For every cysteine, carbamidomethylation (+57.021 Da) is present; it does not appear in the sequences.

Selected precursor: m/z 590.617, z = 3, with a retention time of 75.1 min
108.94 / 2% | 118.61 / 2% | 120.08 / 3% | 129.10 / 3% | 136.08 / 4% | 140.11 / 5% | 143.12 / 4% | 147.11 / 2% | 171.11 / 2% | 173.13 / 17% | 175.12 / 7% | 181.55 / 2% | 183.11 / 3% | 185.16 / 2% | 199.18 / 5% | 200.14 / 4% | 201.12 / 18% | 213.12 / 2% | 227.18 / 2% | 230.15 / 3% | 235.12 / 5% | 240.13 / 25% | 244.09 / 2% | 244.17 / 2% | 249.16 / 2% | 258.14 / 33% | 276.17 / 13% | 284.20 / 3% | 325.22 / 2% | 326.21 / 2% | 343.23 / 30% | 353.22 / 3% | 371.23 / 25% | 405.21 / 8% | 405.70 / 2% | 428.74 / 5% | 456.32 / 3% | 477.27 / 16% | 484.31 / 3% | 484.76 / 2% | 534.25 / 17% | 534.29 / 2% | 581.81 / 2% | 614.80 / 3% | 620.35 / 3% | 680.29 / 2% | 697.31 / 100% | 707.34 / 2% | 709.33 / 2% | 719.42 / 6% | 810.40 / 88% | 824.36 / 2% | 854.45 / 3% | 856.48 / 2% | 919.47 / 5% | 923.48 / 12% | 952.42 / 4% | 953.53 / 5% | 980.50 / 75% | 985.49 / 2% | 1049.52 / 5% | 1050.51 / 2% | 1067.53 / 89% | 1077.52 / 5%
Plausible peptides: {"ENLGQGWMTQK[+56.0262]HER": 0.35}
Interpreted peaks: y1 175.12, y9++ 614.80, y6 854.45, y11++ 707.34, y7 985.49, b2 244.09

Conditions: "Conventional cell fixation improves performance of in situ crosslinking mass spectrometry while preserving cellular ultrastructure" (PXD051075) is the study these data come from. The study's record names Escherichia coli and Homo sapiens. Live, formaldehyde-fixed or fixed+permeabilized A549 cells labeled with 1 mM NHS ester for 30 min, Tris-quenched, formaldehyde reversed by boiling, SP3 cleanup, trypsin digest, C18 ZipTip; nanoLC C18 50 cm, Orbitrap Eclipse DDA stepped HCD. The sample: strain: A549; material: cells; treatment: no fixation; dose: 1 mM labeling reagent; time: 30 min labeling; medium: Ham's F-12K with 10% FBS. Digestion enzyme: trypsin. Instrument: Orbitrap Eclipse (fragmentation by HCD).